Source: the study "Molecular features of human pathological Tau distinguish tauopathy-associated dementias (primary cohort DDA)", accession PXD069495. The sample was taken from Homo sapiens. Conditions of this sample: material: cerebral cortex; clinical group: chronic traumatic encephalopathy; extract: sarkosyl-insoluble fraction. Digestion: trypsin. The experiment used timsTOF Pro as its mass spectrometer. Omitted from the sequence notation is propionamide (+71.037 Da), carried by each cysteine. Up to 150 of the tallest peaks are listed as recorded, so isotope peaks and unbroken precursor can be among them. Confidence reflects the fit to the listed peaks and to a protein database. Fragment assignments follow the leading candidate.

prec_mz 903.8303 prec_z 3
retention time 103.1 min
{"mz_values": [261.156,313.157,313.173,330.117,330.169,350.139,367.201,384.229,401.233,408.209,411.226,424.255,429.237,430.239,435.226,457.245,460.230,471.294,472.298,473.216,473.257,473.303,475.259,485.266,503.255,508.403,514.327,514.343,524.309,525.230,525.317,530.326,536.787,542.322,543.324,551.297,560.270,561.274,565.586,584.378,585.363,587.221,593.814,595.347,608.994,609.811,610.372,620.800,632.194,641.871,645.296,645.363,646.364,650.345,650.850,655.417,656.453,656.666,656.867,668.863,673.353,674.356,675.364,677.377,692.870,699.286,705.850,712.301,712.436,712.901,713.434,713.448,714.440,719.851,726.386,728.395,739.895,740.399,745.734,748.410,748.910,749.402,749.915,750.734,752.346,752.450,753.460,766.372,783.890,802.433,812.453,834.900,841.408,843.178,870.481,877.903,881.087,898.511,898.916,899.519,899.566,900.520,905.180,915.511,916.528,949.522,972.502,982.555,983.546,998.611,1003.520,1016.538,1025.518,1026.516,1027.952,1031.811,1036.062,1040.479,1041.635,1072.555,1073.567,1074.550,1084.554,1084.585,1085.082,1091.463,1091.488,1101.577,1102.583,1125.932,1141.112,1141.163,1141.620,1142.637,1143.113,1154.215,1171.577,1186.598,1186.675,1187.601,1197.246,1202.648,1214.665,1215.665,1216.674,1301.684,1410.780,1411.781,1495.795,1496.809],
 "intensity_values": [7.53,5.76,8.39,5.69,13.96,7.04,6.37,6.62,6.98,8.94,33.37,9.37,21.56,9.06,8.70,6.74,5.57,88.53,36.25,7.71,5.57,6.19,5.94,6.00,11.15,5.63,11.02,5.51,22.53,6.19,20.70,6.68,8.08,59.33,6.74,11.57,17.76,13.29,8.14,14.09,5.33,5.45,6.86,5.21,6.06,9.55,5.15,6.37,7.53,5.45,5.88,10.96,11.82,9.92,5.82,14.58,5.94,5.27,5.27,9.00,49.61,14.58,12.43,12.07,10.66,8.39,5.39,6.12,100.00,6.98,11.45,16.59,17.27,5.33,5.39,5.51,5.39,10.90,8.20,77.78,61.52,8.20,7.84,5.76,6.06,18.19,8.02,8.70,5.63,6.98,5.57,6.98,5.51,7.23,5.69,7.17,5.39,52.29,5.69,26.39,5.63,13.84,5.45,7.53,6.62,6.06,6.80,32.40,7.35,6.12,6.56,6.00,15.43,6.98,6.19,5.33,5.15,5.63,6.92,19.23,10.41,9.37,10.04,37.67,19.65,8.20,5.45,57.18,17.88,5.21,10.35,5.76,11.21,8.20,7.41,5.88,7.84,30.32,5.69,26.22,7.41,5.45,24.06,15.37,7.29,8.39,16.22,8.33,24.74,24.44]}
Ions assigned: 261.156 y3 +GGK | 471.294 y5 +PL | 584.378 y6 +L | 655.417 y7 +A | 712.436 y8 +G | 898.511 y9 +W | 1072.555 y10 +C | 536.787 y10 2+ | 1186.598 y11 +N | 593.814 y11 2+ | 650.345 y12 2+ +L | 1495.795 y14 +PV | 748.410 y14 2+ | 1036.062 y19 2+ | 1084.585 y20 2+ +P | 1141.112 y21 2+ +L | 330.169 b3 +ESL | 429.237 b4 +V | 542.322 b5 +L | 752.450 b7 +PI | 915.511 b8 +Y | 1101.577 b10 +EG | 1214.665 b11 +I | 1410.780 b13 +PV | 739.895 y14-NH3 2+ | 411.226 b4-H2O | 524.309 b5-H2O | 514.327 a5 | 1186.675 a11 | 424.255 int PVLN | 503.255 int PIYE | 560.270 int PIYEG | 673.353 int PIYEGI | 430.239 b4 isotope | 472.298 y5 isotope | 473.303 y5 2nd isotope | 543.324 b5 isotope | 561.274 int PIYEG isotope | 650.850 y12 2+ isotope | 674.356 int PIYEGI isotope | 675.364 int PIYEGI 2nd isotope | 713.434 y8 isotope | 748.910 y14 2+ isotope | 753.460 b7 isotope | 899.519 y9 isotope | 900.520 y9 2nd isotope | 1073.567 y10 isotope | 1085.082 y20 2+ isotope | 1102.583 b10 isotope | 1141.620 y21 2+ isotope | 1187.601 y11 isotope | 1215.665 b11 isotope | 1216.674 b11 2nd isotope | 1411.781 b13 isotope | 1496.809 y14 isotope
Proposed sequence: ESLVLPIYEGIPVLNCWGALPLGGK
Est. probability: 0.99
Chemical formula: C127H201N29O34S; Theoretical neutral mass: 2708.4611 Da; Error: +2.9 ppm; Share of listed intensity explained: 63%; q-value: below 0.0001; Source protein: Actin-related protein 10 (ACTR10, Q9NZ32)